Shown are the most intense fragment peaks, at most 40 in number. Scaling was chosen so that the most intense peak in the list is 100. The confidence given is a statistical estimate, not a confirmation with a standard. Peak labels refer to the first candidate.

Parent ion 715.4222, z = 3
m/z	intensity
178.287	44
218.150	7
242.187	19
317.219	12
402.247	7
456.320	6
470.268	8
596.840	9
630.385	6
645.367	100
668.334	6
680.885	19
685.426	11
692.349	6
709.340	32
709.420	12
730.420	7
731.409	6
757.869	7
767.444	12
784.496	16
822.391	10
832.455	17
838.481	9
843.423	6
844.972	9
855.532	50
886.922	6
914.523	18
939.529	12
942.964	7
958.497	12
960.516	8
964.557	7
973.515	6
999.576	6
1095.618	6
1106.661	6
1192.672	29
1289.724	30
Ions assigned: y2 +AK = 218.150, y3 +V = 317.219, y6 +VVD = 630.385, y7 +H = 767.444, y8 +A = 838.481, y9 +T = 939.529, y9++ = 470.268, y11 +GV = 1095.618, y12 +P = 1192.672, y12++ = 596.840, y13 +P = 1289.724, y13++ = 645.367, y14++ +A = 680.885, y15++ +V = 730.420, y17++ +TQ = 844.972, b4 = 456.320, b6 +TQ = 685.426, b7 +V = 784.496, b8 +A = 855.532, b11 +PPG = 1106.661, b18++ = 914.523, b20++ +VA = 999.576, prec-H2O+++ = 709.420
Peptide: KTLLTQVAPPGVTAHVVDVAK
ID confidence: secure, 99%
Other possibilities: nothing close
PTMs: none | Calculated monoisotopic mass: 2143.2365 Da | Precursor error: +3.9 ppm | From protein: PTS system mannose-specific EIIAB component (manX, P69799) | Neutral mass: 2143.245 Da

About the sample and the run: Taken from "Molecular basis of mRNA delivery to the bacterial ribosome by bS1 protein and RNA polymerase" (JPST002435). Origin (species): Escherichia coli. Experimental condition: fraction: peptide SEC fraction 8. Protease for the digest: trypsin. MS2 spectra: HCD, acquired on Orbitrap Fusion Lumos.